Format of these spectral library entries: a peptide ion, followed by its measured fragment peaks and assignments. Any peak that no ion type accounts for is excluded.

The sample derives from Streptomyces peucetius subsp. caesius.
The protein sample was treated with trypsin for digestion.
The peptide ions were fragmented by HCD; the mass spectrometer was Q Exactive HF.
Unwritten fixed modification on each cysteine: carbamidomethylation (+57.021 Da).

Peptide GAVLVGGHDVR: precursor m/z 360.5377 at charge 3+
86.097=100 Imm-L/I;
101.072=36 a2;
110.072=35 Imm-H;
112.087=10 Imm-R-NH3;
129.066=17 b2;
158.093=9 y1-NH3;
175.119=58 y1;
185.165=68 VL-CO internal;
213.161=19 VL internal;
228.136=10 b3;
253.094=4 HD internal;
263.640=21 y4++;
274.188=69 y2;
292.150=5 y5++;
320.662=45 y6++;
367.137=9 GGHD internal;
370.199=12 y7++;
389.210=10 y3;
526.277=5 y4;
583.287=7 y5;
640.318=60 y6;
739.385=16 y7
Estimated confidence: 0.99

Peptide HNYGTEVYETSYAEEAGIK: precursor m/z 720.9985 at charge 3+
173.092=9 AE-CO internal;
201.087=9 AE internal;
213.088=13 TE-H2O internal;
231.098=8 TE internal;
252.109=38 b2;
265.118=17 YE-CO internal;
293.113=34 YE internal;
312.119=7 AEE-H2O internal;
317.219=28 y3;
330.131=12 AEE internal;
342.642=12 b6-H2O++;
388.255=37 y4;
397.164=9 b3-H2O;
401.180=8 b7++;
415.171=11 b3;
555.235=9 b5-H2O;
573.241=13 b5;
628.330=9 y6-H2O;
646.343=34 y6;
684.276=17 b6-H2O;
702.283=68 b6;
717.376=67 y7;
773.358=19 a7;
783.342=18 b7-H2O;
784.332=16 b7-NH3;
801.354=100 b7;
880.441=51 y8;
964.414=25 b8;
967.475=34 y9;
1068.519=34 y10;
1093.457=14 b9;
1179.569=10 y11-H2O;
1197.568=14 y11
Estimated confidence: 0.99

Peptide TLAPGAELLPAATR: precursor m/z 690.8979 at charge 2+
101.071=6 GA-CO internal;
129.066=4 GA internal;
155.082=20 PG internal;
175.119=15 y1;
187.144=52 a2;
201.087=6 AE internal;
215.139=48 b2;
226.119=27 APG internal;
258.109=4 GAE internal;
286.175=5 b3;
297.158=6 APGA internal;
314.172=7 AEL internal;
355.161=33 PGAE internal;
440.251=6 b5;
468.247=16 PGAEL internal;
498.268=5 y5-NH3;
515.295=100 y5;
548.311=35 y11++;
581.328=11 PGAELL internal;
583.830=4 y12++;
628.377=36 y6;
741.461=33 y7;
870.503=22 y8;
998.564=34 y10;
1095.615=43 y11;
1166.646=9 y12
Estimated confidence: 0.99

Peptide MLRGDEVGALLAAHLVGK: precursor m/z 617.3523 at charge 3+
129.066=10 GA internal;
129.102=28 y1-H2O;
130.087=10 y1-NH3;
147.112=13 y1;
157.133=19 AL-CO internal;
185.128=11 AL internal;
199.181=30 LL-CO internal;
201.123=15 b3++;
204.134=30 y2;
227.175=17 LL internal;
229.118=18 EV internal;
245.130=10 b2;
251.151=13 HL internal;
280.140=30 AAH internal;
303.203=14 y3;
322.187=18 AHL internal;
393.224=39 LAAH internal;
416.286=20 y4;
553.344=23 y5;
573.278=23 b5;
624.390=31 y6;
695.421=65 y7;
702.326=35 b6;
808.508=43 y8;
858.421=41 b8;
901.459=35 a9;
929.452=100 b9;
1014.538=23 a10;
1042.532=46 b10;
1297.697=15 b13
Estimated confidence: 0.99

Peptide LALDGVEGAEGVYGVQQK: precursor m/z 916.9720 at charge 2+
129.066=18 GA internal;
129.102=87 y1-H2O;
147.112=28 y1;
157.134=57 a2;
185.129=78 b2;
229.119=19 LD internal;
258.144=31 y2-NH3;
286.141=40 LDG internal;
298.211=25 b3;
357.173=30 ALDG internal;
385.217=51 y3-H2O;
386.204=43 y3-NH3;
403.231=47 y3;
531.275=34 y10-NH3++;
559.318=63 y5;
722.390=95 y6;
878.467=71 y8;
1007.516=54 y9;
1078.546=31 y10;
1135.586=89 y11;
1246.586=29 y12-H2O;
1264.617=100 y12;
1535.708=25 y15
Estimated confidence: 0.99